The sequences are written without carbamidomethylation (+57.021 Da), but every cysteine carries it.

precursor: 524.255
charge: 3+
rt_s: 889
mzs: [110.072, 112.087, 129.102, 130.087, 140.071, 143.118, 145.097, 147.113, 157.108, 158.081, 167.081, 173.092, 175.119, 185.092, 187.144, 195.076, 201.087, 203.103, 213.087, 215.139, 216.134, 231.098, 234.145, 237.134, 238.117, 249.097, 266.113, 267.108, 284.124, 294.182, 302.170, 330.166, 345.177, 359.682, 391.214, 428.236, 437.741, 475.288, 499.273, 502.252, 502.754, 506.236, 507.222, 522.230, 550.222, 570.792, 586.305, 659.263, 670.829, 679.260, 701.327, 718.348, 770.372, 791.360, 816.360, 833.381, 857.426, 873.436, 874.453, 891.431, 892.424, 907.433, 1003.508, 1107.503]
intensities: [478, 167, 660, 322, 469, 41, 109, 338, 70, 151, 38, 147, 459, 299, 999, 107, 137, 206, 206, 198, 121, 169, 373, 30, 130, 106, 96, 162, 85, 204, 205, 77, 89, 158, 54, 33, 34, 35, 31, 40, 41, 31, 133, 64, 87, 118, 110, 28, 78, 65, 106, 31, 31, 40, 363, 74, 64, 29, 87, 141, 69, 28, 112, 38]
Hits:
  ETAEHENRELQSK, 99%
Calculated mass: 1569.7383 Da | Matched intensity: 39% | Protein's organism: Homo sapiens | Observed mass: 1569.743 Da | Residues the ladder does not order: E1-T2, A3-E4, N7-E9, L10-Q11
Interpreted peaks: {"110.072": "imm H", "112.087": "imm R-NH3", "129.102": "y1-H2O", "130.087": "y1-NH3", "147.113": "y1", "173.092": "y3-NH3++", "203.103": "a2", "213.087": "b2-H2O", "216.134": "y2-H2O", "231.098": "b2", "234.145": "y2", "284.124": "b3-H2O", "345.177": "y3-NH3", "437.741": "y7++", "475.288": "y4", "550.222": "b5-H2O", "570.792": "y9++", "670.829": "y11++", "1003.508": "y8"}

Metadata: The biological source of the sample is Homo sapiens. The sample: material: cell line; strain: HEYA8. Cleaved with trypsin. Fragmentation used: HCD.